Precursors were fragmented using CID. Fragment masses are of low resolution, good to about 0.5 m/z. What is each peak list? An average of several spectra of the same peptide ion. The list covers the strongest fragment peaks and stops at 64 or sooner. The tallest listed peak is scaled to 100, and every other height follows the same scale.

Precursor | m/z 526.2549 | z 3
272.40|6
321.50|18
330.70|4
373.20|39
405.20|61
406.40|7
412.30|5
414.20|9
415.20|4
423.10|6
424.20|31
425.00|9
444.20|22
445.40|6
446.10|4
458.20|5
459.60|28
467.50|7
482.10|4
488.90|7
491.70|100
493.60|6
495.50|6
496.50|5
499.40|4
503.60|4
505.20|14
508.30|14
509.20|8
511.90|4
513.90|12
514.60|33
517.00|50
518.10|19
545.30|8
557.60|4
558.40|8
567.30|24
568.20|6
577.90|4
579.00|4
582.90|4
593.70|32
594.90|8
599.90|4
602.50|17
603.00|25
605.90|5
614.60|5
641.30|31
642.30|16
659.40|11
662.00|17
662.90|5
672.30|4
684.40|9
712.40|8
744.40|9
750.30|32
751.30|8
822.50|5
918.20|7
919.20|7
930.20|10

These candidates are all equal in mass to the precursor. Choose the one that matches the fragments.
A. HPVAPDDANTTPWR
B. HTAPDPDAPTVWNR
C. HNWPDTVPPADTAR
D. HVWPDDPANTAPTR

Answer: D

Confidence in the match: near certain, 99%
Fragment matches:
* 373.20 = y3
* 444.20 = y4
* 545.30 = y5
* 659.40 = y6
* 414.20 = y8^2
* 577.90 = y11^2
* 423.10 = b3
* 750.30 = b6
* 424.20 = b7^2
* 459.60 = b8^2
* 517.00 = b9^2
* 567.30 = b10^2
* 603.00 = b11^2
* 662.00 = y12-H2O^2
* 405.20 = b3-H2O or y8-H2O^2
* 445.40 = y4+i
* 751.30 = b6+i